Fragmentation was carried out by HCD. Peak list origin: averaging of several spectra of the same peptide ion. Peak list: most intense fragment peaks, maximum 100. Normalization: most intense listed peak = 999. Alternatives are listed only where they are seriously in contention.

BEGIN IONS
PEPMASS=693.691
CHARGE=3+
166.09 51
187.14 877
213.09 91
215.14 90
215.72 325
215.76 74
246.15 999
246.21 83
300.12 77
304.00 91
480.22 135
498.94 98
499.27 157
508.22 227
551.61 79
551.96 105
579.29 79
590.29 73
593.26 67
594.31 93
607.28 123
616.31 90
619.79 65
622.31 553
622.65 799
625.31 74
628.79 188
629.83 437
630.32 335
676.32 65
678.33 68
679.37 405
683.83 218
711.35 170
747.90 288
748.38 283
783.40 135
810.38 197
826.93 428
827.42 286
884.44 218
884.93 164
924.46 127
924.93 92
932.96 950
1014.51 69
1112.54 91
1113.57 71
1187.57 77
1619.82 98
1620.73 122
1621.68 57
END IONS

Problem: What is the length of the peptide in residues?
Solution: A total of 20 residues.

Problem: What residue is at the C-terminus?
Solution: Arginine, R.

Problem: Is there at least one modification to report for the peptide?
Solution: No.

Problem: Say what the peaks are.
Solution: y2 at 246.15, y18++ at 932.96, a2 at 187.14, y18+++ M+1 at 622.65, y18+++ at 622.31, y12++ at 629.83, y16++ at 826.93, y13++ at 679.37, y14++ at 747.90, y16++ M+1 at 827.42, PDSAH internal at 508.22, y17++ at 884.44, y6-NH3 at 711.35, y17++ M+1 at 884.93, y4-H2O at 499.27, y15++ at 783.40, y18-NH3++ at 924.46, PDSAHV internal at 607.28, y11++ at 594.31, PD internal at 213.09, b2 at 215.14, y11 at 1187.57, PDS internal at 300.12, b13++ at 619.79, b14++ at 676.32

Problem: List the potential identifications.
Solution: TLPDSAHVASASTIPNRDAR (prob. 0.99)